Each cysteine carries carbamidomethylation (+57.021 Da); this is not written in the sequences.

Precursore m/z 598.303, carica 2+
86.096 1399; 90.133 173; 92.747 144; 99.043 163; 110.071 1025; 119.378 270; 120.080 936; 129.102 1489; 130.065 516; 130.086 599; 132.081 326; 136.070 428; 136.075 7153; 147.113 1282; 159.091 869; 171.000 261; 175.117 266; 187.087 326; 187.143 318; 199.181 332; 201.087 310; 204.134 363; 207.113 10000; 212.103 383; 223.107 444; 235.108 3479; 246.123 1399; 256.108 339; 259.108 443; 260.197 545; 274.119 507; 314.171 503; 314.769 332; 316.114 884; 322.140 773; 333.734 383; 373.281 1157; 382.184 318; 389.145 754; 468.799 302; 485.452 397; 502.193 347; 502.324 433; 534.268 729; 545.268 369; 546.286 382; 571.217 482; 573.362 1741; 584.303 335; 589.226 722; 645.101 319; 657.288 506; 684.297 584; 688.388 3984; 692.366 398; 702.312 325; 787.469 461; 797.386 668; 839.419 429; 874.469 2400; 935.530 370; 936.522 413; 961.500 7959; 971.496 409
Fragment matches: y(1)+ +K 147.11, y(2)+ +L 260.20, y(3)+ +L 373.28, y(4)+ +E 502.32, y(5)+ +A 573.36, y(6)+ +D 688.39, y(7)+ +W 874.47, y(8)+ +S 961.50, b(2)+ +AY 235.11, b(3)+ +S 322.14, y(1)-H2O+ 129.10, y(1)-NH3+ 130.09, a(2)+ 207.11, internal AE 201.09, internal SW-CO 246.12, internal SW-H2O 256.11, internal SW 274.12, internal AEL 314.17, internal DAE 316.11, internal SWD 389.15, internal WDAE 502.19, L/I immonium 86.10, Y immonium 136.08, W immonium 159.09
Likeliest peptide: AYSWDAELLK
P(correct): 99%
Not ruled out: none
Theoretical neutral mass: 1194.5921 Da
Share of listed intensity explained: 75%
Precursor neutral mass: 1194.591 Da
Order not fixed by the main ion series: A1-Y2

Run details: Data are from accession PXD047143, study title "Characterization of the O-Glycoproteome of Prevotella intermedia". Material from Prevotella intermedia ATCC 25611 = DSM 20706 was analysed. Sample conditions: strain: ATCC 25611. The protein sample was treated with trypsin for digestion. Run on Orbitrap Fusion Lumos.